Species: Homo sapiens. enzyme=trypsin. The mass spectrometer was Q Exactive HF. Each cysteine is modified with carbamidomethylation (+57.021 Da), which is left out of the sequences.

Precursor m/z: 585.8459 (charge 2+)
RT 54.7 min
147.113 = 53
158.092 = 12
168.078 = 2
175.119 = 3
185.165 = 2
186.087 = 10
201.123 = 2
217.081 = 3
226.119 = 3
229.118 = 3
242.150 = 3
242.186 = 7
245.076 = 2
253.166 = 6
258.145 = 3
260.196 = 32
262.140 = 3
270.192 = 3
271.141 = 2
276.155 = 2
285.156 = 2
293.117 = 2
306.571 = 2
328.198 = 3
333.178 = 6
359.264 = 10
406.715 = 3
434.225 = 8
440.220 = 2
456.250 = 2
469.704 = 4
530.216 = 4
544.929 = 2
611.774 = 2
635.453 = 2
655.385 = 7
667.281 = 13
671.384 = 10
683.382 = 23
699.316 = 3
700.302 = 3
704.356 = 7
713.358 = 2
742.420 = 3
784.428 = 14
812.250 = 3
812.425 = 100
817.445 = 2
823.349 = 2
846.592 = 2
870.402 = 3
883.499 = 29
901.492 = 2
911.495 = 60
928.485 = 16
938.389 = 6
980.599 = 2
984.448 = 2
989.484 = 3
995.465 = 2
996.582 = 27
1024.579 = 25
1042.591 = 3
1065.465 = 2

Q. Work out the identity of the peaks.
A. 812.425 (b7); 911.495 (b8); 147.113 (y1); 260.196 (y2); 883.499 (a8); 996.582 (a9); 1024.579 (b9); 683.382 (b6); 784.428 (a7); 158.092 (int(GQ-CO)); 359.264 (y3); 186.087 (int(GQ)); 655.385 (a6); 242.186 (y2-H2O); 253.166 (b2-NH3); 406.715 (b7 2+); 270.192 (b2); 229.118 (int(VE)); 901.492 (y8); 456.250 (b4); 201.123 (int(VE-CO)); 285.156 (int(GQV))

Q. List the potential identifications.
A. IREGQVEVLK 99%

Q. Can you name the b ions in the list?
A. b2, b4, b6, b7, b8 and b9.